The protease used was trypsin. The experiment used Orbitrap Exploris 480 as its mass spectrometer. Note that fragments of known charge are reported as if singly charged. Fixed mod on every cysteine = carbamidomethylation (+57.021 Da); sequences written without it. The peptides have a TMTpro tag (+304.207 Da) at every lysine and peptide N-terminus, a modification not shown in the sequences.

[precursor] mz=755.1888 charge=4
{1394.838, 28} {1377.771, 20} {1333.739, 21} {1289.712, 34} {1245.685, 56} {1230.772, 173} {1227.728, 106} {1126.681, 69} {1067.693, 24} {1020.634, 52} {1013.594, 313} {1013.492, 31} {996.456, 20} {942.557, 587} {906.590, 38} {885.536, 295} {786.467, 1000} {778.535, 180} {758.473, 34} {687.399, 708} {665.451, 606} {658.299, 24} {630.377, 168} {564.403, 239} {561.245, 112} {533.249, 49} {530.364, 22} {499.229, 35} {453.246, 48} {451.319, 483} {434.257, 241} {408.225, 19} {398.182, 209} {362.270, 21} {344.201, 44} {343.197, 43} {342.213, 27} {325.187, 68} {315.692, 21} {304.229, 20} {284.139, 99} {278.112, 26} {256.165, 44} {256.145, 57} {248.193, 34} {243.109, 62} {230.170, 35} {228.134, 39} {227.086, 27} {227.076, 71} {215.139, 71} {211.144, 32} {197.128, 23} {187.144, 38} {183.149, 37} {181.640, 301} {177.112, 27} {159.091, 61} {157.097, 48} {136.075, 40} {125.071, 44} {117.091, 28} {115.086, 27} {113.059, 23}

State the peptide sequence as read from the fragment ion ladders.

The neutral mass of the precursor (m/z 755.1888, 4+) is 3016.726 Da.

Stepping through the y ions from the C-terminus, beginning from water plus a proton (19.018):
y1 451.319: +432.301 = K(+304.21)
y2 564.403: +113.084 = L/I
y3 665.451: +101.048 = T
y4 778.535: +113.084 = L/I
y5 906.590: +128.055 = Q
y6 1020.634: +114.044 = N
y8 1230.772: +210.138 = perhaps L/I + P (order unknown)
What remains between the final y ion and the whole peptide (MH+)? 1786.96 = an unresolved gap

Series: b; read from: N-terminus; start: a proton (1.007):
b1 434.257: +433.250 = E with the terminal +304.21
b3 630.377: +196.120 = perhaps P + V (order unknown)
b4 687.399: +57.022 = G
b5 786.467: +99.068 = V
b6 885.536: +99.069 = V
b7 942.557: +57.021 = G
b8 1013.594: +71.037 = A
b9 1126.681: +113.087 = L/I
b10 1227.728: +101.047 = T

Given the precursor mass, the b ion at 1227.728 and the y ion at 1230.772 break bonds that are 560.24 apart: an unresolved gap

From these steps alone: E<gap 196.120>GVVGALT<gap 560.24><gap 210.138>NQLTLK. Any L could be I.

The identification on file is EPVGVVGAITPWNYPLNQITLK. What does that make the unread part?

PV accounts for the 196.120 gap (calc. 196.121).
PWNY accounts for the 560.24 gap (calc. 560.238).
PL accounts for the 210.138 gap (calc. 210.137).
Whole peptide: calculated 3016.725 Da, measured 3016.726.

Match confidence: 99%
Matched peaks: 136.075 imm(Y), 157.097 int. VG, 159.091 imm(W), 183.149 int. PL-CO, 187.144 int. IT-CO, 197.128 int. PV, 211.144 int. PL, 215.139 int. IT, 228.134 int. LN, 243.109 int. NQ, 256.145 int. PW-CO, 256.165 int. VGV, 278.112 int. NY, 284.139 int. PW, 325.187 int. PLN, 343.197 int. QIT, 398.182 int. PWN, 434.257 b1, 451.319 y1, 453.246 int. PLNQ, 499.229 int. TPWN, 561.245 int. PWNY, 564.403 y2, 630.377 b3, 658.299 int. PWNYP, 665.451 y3, 687.399 b4, 758.473 a5, 778.535 y4, 786.467 b5, 885.536 b6, 906.590 y5, 942.557 b7, 1013.594 b8, 1020.634 y6, 1126.681 b9, 1227.728 b10, 1230.772 y8